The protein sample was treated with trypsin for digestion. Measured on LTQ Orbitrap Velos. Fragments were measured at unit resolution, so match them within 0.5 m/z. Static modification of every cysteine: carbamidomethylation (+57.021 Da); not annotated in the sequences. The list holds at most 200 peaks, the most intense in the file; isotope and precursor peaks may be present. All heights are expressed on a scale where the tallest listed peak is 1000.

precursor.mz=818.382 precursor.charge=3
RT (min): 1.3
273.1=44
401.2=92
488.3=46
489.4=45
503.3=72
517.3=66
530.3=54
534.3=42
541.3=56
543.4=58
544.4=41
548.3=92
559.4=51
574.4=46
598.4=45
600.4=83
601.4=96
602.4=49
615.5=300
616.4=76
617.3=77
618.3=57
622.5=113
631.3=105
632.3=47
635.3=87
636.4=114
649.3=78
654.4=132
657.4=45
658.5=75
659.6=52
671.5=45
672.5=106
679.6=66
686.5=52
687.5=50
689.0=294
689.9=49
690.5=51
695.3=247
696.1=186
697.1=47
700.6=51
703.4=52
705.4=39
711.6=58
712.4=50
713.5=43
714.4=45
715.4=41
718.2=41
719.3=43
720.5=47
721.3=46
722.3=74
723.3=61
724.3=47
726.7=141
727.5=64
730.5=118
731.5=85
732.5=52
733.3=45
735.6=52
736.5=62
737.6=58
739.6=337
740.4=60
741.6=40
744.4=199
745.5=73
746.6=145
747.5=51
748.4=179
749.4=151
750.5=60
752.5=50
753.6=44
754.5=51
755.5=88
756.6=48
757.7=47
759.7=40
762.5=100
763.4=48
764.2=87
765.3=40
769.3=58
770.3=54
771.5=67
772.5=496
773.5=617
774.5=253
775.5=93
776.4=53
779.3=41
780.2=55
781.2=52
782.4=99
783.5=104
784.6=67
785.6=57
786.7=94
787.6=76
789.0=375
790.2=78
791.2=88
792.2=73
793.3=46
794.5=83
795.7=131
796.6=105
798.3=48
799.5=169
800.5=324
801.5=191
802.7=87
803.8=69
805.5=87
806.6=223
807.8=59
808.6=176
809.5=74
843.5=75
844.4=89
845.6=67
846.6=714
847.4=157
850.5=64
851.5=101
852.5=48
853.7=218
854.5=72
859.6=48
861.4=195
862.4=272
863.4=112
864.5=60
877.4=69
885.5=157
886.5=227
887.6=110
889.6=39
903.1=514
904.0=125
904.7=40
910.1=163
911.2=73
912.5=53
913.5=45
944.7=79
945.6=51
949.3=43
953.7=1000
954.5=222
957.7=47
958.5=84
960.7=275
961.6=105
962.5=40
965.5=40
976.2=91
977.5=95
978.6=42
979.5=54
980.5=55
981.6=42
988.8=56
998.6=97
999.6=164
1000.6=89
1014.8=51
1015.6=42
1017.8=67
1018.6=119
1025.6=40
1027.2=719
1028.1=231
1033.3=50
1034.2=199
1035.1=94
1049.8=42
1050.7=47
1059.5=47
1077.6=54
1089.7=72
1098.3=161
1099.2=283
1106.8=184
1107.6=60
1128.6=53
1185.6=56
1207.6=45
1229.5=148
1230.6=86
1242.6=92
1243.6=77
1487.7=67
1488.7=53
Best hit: unknown
Precursor neutral mass: 2452.124 Da